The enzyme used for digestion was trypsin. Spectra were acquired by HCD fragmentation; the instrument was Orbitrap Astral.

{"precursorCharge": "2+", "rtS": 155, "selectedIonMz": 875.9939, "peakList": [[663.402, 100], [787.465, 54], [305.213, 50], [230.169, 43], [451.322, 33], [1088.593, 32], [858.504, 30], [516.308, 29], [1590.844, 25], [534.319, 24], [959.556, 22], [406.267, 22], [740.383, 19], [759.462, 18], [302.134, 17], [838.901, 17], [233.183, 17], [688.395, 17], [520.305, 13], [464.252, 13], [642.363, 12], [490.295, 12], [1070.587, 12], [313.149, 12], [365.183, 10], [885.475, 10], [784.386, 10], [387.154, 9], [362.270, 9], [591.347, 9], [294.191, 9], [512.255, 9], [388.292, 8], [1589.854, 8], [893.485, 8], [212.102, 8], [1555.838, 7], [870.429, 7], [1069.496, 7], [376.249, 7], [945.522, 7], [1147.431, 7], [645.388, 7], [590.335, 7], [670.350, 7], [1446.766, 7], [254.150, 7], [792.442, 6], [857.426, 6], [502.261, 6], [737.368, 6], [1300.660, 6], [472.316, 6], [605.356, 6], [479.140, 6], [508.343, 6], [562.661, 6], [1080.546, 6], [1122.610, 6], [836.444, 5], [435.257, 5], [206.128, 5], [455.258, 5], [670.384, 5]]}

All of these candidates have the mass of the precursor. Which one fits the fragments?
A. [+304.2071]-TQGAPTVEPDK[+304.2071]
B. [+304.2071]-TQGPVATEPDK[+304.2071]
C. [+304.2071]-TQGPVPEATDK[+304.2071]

B
Matched b and y ions by option: 9 for A, 13 for B and 7 for C.

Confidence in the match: very high, 99%
Identified fragments: 451.322 is y1, 663.402 is y3, 792.442 is y4, 893.485 is y5, 406.267 is b1, 534.319 is b2, 591.347 is b3, 688.395 is b4, 787.465 is b5, 858.504 is b6, 959.556 is b7, 1088.593 is b8, 1300.660 is b10, 645.388 is y3-H2O, 516.308 is b2-H2O, 670.384 is b4-H2O, 1070.587 is b8-H2O, 254.150 is int(GPV), 302.134 is int(ATE), 305.213 is tag ion